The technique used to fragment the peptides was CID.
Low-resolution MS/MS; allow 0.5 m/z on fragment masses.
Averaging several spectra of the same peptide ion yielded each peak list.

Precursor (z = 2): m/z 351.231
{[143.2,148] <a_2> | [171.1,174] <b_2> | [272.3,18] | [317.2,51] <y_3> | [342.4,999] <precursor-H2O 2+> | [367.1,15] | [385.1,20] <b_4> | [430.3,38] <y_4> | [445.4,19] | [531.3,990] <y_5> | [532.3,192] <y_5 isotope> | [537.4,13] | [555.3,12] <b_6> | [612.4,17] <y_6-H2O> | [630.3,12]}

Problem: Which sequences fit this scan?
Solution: AVTLGLK
Probability: 99%

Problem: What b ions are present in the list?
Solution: b2, b4 and b6.

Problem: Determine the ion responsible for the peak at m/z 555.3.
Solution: That's b_6 at m/z 555.3, in other words the first 6 residues (AVTLGL), charge 1+.

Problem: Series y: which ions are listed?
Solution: y3, y4 and y5.

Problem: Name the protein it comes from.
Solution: Aconitate hydratase A (acnA, P25516), residues 454 to 460.